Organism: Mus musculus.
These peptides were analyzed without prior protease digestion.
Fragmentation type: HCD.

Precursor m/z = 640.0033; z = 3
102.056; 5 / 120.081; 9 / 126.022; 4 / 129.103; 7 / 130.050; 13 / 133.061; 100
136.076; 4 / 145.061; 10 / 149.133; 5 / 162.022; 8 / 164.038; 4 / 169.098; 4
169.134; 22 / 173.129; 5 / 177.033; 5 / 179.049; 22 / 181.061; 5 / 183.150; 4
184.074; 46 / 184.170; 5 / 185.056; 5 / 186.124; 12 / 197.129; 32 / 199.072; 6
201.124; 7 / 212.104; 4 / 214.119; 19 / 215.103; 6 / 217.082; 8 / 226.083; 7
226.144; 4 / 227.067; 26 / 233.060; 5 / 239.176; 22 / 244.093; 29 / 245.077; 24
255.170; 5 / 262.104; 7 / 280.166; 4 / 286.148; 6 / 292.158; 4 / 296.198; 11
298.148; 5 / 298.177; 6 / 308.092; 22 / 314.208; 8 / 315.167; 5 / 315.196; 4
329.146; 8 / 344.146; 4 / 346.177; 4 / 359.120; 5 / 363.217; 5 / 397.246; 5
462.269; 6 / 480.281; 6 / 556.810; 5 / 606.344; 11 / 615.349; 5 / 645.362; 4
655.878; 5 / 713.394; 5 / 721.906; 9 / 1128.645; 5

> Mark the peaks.
133.06,y(1)
262.10,y(2)
197.13,b(2)
296.20,b(3)
397.25,b(4)
645.36,b(6)
1128.65,b(10)
615.35,b(11)^2
721.91,b(13)^2
244.09,y(2)-H2O
245.08,y(2)-NH3
359.12,y(3)-H2O
480.28,b(5)-H2O
606.34,b(11)-H2O^2
655.88,b(12)-H2O^2
713.39,b(13)-NH3^2
169.13,a(2)
173.13,VT-CO internal
186.12,VN-CO internal
201.12,VT internal
214.12,VN internal
215.10,VD internal
280.17,PVT-H2O internal
298.18,PVT internal
315.17,TVN internal
329.15,NVD internal
344.15,VDE internal
102.06,immonium E
120.08,immonium F

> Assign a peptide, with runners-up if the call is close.
1) VPVTTFKNLQTVNVDEN [confident, 99%]

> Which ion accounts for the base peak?
Identity of m/z 133.061: y(1) - the last residue (N), charge 1+.